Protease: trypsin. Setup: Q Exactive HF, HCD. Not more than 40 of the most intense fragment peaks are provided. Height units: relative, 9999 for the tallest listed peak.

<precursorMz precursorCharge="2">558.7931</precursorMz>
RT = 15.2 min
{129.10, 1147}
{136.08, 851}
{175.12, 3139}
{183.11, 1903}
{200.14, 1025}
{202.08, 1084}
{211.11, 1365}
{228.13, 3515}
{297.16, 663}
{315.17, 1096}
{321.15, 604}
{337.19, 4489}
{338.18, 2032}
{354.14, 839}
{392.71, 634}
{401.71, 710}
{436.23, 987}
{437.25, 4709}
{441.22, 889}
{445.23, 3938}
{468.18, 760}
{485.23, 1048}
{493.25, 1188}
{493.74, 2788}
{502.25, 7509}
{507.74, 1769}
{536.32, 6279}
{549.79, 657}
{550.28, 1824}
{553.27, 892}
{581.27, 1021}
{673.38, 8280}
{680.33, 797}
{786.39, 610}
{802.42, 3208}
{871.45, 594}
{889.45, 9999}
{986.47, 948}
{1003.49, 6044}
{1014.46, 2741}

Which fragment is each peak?
136.08: immonium Y, 175.12: y1, 200.14: a2, 202.08: internal-NS, 211.11: b2-NH3, 228.13: b2, 297.16: b3-H2O, 315.17: b3, 321.15: y2-NH3, 337.19: y5²⁺, 338.18: y2, 354.14: internal-SEH, 392.71: y6-H2O²⁺, 401.71: y6²⁺, 436.23: y7-H2O²⁺, 437.25: y3, 445.23: y7²⁺, 468.18: internal-NSEH, 493.25: y8-H2O²⁺, 493.74: y8-NH3²⁺, 502.25: y8²⁺, 536.32: y4, 549.79: prec-H2O²⁺, 550.28: prec-NH3²⁺, 553.27: a5, 581.27: b5, 673.38: y5, 680.33: b6, 802.42: y6, 871.45: y7-H2O, 889.45: y7, 986.47: y8-NH3, 1003.49: y8

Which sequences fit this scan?
LNSEHVVYR
Probability: 0.99
Close rivals: none

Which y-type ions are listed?
y1, y2, y3, y4, y5, y6, y7 and y8.

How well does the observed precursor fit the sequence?
Expected m/z 558.7935; deviation -0.6 ppm.